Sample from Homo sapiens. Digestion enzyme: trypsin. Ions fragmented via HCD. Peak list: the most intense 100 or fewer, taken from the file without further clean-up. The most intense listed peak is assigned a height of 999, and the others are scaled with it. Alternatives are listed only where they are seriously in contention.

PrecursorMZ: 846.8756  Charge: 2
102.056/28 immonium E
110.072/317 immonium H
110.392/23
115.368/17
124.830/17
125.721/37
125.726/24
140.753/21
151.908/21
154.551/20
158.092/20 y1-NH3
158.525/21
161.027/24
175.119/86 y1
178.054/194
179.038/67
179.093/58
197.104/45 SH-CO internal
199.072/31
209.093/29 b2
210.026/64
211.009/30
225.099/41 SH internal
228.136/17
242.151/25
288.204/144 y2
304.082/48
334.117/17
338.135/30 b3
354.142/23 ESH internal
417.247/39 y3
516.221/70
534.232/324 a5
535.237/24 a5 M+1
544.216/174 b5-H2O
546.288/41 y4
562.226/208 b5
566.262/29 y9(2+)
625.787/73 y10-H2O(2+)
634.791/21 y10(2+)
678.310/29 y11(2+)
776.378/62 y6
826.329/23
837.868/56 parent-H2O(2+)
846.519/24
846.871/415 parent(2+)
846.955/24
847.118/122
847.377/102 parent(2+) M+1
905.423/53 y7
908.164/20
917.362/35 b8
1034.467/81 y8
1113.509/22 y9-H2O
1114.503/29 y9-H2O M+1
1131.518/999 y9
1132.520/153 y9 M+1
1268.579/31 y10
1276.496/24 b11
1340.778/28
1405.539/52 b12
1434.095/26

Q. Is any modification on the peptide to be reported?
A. Yes, as follows: cyclisation to pyroglutamate on the N-terminus.

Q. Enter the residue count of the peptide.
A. 14 residues.

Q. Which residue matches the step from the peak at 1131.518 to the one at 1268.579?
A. The residue matching the gap of 137.061 is histidine (H), residue mass 137.059.

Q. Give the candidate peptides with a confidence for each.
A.
1. (pyro)-QPESHPEETEEELR: firm

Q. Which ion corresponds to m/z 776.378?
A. m/z 776.378 = y6; the last 6 residues (TEEELR), charge 1+.

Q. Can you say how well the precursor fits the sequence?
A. Error in ppm: +5.4 (calculated m/z 846.8710).

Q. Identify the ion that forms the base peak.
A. The m/z 1131.518 peak is y9, meaning the last 9 residues (PEETEEELR), charge 1+.